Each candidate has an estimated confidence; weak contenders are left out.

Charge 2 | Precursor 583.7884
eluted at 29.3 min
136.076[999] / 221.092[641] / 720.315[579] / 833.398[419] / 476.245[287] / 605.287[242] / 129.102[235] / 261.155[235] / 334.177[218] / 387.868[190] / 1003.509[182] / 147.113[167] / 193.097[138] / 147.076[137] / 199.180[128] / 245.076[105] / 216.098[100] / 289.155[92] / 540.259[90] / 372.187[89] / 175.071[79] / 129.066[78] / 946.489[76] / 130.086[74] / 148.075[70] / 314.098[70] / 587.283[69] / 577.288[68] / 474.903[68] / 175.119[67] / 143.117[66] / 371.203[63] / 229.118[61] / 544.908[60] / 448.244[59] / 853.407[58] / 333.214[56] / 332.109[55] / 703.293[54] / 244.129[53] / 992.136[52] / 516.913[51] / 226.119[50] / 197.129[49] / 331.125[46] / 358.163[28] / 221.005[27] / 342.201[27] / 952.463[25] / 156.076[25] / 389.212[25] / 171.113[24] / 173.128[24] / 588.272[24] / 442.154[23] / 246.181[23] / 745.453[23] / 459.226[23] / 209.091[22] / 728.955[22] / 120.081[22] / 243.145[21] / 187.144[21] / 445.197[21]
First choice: YGLLDESQNK - 99%
Modifications: none
Formula: C50H79N13O19
Share of listed intensity explained: 74%
Cleavages seen: 9 of 9
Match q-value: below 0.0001
Ions assigned: 129.102 -> y1-H2O; 130.086 -> y1-NH3; 136.076 -> Y immonium; 143.117 -> internal GL-CO; 147.113 -> y1; 171.113 -> internal GL; 193.097 -> a2; 216.098 -> internal SQ; 221.092 -> b2; 229.118 -> internal LD; 243.145 -> y2-H2O; 244.129 -> y2-NH3; 245.076 -> internal DE; 261.155 -> y2; 314.098 -> internal DES-H2O; 332.109 -> internal DES; 334.177 -> b3; 342.201 -> internal LLD; 358.163 -> internal LDE; 371.203 -> y3-H2O; 372.187 -> y3-NH3; 389.212 -> y3; 476.245 -> y4; 587.283 -> y5-H2O; 605.287 -> y5; 703.293 -> y6-NH3; 720.315 -> y6; 833.398 -> y7; 946.489 -> y8; 1003.509 -> y9

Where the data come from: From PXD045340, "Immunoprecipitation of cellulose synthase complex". The sample was taken from Arabidopsis thaliana. The sample: material: seedlings; genotype: expressing LTi6b-GFP; treatment: control bait LTi6b-GFP; time: 10 days old; extract: GFP-Trap immunoprecipitation, on-bead trypsin digest. Proteins were cut into peptides with trypsin. MS/MS on Q Exactive, fragmentation by HCD.